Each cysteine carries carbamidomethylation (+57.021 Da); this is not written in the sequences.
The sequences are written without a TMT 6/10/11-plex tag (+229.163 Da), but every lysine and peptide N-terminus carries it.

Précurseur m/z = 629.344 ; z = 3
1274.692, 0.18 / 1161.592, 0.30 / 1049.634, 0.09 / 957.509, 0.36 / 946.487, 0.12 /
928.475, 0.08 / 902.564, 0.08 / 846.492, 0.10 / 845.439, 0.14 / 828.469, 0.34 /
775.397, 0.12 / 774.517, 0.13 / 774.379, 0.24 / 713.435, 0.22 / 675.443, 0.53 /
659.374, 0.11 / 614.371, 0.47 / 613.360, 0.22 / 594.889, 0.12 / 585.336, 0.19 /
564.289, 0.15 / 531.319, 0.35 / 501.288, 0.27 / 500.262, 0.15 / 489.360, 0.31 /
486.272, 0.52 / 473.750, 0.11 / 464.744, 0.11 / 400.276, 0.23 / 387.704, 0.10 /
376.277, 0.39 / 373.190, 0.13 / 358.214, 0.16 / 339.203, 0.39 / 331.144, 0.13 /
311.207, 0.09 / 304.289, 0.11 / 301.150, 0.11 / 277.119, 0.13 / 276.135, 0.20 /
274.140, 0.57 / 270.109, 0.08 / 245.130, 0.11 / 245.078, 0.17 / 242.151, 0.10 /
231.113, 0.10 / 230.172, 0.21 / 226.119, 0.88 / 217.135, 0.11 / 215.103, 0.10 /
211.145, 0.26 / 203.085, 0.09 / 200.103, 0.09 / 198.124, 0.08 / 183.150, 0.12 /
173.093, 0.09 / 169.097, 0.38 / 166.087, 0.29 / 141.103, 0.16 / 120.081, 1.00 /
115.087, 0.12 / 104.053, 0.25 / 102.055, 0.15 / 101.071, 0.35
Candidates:
1. DGVLVDEFGLPQIPAS	99%
PTMs: only the fixed ones
Matched intensity: 34%
Backbone bonds with an ion: 8 of 15
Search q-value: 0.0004
Protein's organism: Rattus norvegicus
Neutral mass: 1885.010 Da
Stretches of unproven order: D1-V3, F8-G9, P11-I13, P14-S16
Marked peaks: 101.071 [Q immonium] | 102.055 [E immonium] | 120.081 [F immonium] | 230.172 [cleaved tag] | 274.140 [y3+] | 339.203 [internal LPQ] | 501.288 [b3+] | 614.371 [b4+] | 713.435 [b5+] | 828.469 [b6+] | 957.509 [b7+] | 1161.592 [b9+] | 1274.692 [b10+]

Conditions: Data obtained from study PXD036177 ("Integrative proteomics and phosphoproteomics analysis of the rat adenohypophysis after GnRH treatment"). The sample material stems from Rattus norvegicus. Sample details: material: adenohypophysis; multiplexed conditions: negative control and GnRH (gonadorelin) treated. Protease used: trypsin. Instrument: Q Exactive HF; fragmentation: HCD.